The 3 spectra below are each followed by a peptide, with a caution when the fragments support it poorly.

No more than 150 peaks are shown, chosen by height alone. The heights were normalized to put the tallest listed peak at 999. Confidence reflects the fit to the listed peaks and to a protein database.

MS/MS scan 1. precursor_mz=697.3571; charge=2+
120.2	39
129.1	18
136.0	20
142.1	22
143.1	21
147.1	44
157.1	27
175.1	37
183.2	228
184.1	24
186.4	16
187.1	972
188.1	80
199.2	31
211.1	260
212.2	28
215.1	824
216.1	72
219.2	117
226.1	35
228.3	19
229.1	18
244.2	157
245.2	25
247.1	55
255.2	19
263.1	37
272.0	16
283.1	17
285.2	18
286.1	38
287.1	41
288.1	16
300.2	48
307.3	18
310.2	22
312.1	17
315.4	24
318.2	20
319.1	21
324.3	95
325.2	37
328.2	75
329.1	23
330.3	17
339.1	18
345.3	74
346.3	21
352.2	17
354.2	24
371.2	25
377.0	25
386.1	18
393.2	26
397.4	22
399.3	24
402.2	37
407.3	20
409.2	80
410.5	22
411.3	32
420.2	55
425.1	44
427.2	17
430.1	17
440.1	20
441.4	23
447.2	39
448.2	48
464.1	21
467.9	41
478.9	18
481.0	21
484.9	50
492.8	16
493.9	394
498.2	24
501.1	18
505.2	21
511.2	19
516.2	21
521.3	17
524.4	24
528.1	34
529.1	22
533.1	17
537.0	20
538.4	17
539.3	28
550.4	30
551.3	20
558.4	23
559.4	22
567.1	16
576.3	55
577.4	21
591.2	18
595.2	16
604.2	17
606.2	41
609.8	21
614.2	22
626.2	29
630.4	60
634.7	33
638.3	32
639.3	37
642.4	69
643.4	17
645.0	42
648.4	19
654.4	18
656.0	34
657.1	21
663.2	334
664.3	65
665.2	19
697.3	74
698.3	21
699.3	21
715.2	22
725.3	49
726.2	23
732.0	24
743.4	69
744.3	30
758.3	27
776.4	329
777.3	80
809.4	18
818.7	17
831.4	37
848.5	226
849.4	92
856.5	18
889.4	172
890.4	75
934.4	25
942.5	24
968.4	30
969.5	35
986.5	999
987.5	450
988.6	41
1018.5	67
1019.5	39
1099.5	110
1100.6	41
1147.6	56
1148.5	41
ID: T(+79.97)IIPLISQCTPK
Confidence in the match: 99%
Modifications: phosphorylation on T1 | Formula: C59H105N14O20PS | Theoretical neutral mass: 1392.7088 Da | Mass error: -6.6 ppm | Matched intensity: 40% | Bond coverage: 10 of 11 | Protein match: Malate dehydrogenase, mitochondrial (Mdh2, P04636) | Residues the ladder does not order: T1-I2
Fragment ions:
ion	m/z
y1	147.1
y2-H2O	226.1
y2	244.2
b3-H3PO4	310.2
y3	345.3
b4-H3PO4	407.3
y4	448.2
y9 2+	493.9
b4	505.2
y5	576.3
y5 isotope	577.4
y6	663.2
y6 isotope	664.3
y7-H2O	758.3
y7	776.4
y7 isotope	777.3
b8-H3PO4	848.5
b8-H3PO4 isotope	849.4
y8	889.4
y8 isotope	890.4
y9-NH3	969.5
y9	986.5
y9 isotope	987.5
y10	1099.5
y10 isotope	1100.6

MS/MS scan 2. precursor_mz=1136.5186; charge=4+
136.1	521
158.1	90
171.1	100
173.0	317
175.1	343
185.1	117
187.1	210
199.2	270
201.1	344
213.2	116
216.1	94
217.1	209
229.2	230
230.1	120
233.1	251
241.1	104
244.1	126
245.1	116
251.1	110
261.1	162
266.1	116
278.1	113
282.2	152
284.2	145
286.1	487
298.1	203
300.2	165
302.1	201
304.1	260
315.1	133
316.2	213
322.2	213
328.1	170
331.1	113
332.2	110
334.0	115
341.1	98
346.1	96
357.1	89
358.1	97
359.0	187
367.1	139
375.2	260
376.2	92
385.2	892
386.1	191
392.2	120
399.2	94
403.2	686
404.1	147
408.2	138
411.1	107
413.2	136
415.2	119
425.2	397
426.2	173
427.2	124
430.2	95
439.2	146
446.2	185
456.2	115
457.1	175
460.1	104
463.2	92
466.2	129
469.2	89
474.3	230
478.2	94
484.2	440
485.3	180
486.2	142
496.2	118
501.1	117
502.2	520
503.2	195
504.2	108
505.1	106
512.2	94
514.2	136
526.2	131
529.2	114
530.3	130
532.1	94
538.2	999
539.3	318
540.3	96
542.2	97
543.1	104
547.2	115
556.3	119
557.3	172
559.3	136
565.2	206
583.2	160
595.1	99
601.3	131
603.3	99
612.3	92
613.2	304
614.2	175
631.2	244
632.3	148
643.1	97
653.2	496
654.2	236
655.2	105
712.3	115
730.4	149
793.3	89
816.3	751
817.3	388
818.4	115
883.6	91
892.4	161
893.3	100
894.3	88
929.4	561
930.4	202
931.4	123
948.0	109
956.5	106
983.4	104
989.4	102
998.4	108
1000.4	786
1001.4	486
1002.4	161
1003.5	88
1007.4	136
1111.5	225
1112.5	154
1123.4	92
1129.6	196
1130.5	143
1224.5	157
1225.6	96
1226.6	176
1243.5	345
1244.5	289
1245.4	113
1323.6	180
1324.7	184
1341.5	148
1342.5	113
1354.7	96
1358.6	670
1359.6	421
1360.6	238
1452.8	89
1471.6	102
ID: no confident match

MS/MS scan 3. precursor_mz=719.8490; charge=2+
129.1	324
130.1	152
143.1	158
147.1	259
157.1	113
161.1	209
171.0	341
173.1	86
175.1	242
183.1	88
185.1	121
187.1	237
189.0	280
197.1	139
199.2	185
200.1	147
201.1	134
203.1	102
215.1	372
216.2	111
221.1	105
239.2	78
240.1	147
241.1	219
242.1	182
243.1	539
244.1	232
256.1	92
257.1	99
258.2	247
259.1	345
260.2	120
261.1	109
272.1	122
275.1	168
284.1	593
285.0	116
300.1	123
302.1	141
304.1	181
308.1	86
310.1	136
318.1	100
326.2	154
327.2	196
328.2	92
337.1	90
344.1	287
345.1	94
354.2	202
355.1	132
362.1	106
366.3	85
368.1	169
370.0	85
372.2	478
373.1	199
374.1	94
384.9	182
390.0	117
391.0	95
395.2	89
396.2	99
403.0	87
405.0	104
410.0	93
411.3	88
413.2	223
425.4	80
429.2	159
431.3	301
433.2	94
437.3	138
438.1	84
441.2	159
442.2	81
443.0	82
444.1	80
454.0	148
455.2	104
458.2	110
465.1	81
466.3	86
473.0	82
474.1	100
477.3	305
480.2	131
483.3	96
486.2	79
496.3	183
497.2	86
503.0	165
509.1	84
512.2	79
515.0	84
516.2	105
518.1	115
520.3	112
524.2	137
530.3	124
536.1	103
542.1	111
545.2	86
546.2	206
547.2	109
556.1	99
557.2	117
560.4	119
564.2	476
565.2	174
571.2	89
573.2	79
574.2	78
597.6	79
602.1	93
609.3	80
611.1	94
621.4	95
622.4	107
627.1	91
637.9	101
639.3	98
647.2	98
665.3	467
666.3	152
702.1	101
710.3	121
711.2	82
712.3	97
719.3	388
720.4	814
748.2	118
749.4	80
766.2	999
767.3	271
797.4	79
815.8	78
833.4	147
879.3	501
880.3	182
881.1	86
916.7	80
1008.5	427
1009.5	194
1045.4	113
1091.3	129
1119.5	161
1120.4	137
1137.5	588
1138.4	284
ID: unknown

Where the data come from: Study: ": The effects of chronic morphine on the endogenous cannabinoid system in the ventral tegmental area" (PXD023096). This sample is of Rattus norvegicus origin. What were the spectra measured on? Orbitrap Fusion Lumos. Fragment tolerance: 0.5 m/z.